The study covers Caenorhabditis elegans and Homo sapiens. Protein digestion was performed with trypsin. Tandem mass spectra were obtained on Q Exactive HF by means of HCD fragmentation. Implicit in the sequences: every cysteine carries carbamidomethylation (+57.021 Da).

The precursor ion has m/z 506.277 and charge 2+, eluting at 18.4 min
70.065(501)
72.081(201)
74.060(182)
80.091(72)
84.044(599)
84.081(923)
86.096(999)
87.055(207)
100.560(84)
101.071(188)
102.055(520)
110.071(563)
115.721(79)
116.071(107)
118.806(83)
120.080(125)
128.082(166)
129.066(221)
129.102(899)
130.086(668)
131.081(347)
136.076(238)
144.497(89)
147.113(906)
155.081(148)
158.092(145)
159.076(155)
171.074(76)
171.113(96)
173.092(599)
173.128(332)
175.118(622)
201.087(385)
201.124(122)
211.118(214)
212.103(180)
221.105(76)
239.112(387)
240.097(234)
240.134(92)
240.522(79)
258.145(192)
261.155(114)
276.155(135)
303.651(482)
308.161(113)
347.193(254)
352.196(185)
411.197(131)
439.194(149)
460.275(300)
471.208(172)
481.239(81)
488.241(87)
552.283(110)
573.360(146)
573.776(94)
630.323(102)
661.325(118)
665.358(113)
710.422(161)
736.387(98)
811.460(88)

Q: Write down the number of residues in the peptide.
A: A total of 9 residues.

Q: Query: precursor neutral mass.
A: In daltons, 1010.539, from (m/z − 1.00728) × 2.

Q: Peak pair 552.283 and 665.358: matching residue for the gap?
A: Gap of 113.075 observed, consistent with residue mass 113.084 for leucine or isoleucine (L/I).

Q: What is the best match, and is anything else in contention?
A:
1. AETHILAEK (confidence 99%)

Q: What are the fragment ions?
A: 86.096 (imm. L/I), 84.081 (imm. K-NH3), 147.113 (y1+), 129.102 (y1-H2O+), 130.086 (y1-NH3+), 84.044 (imm. E-H2O), 173.092 (a2+), 110.071 (imm. H), 102.055 (imm. E), 201.087 (b2+), 460.275 (y4+), 347.193 (y3+), 258.145 (y2-H2O+), 352.196 (THI internal), 74.060 (imm. T), 710.422 (y6+), 439.194 (b4+), 573.360 (y5+), 276.155 (y2+), 411.197 (a4+), 665.358 (b6+), 552.283 (b5+), 736.387 (b7+), 811.460 (y7+), 481.239 (ETHI internal)

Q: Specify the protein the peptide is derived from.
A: Armadillo repeat-containing X-linked protein 4 (ARMCX4, Q5H9R4, Homo sapiens), residues 190 to 198.

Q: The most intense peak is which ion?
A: Ion imm. L/I is the peak at m/z 86.096: the immonium ion of leucine or isoleucine.

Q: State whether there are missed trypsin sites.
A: Missed cleavages: none.

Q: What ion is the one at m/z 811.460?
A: That peak, m/z 811.460, is y7+: the last 7 residues (THILAEK), charge 1+.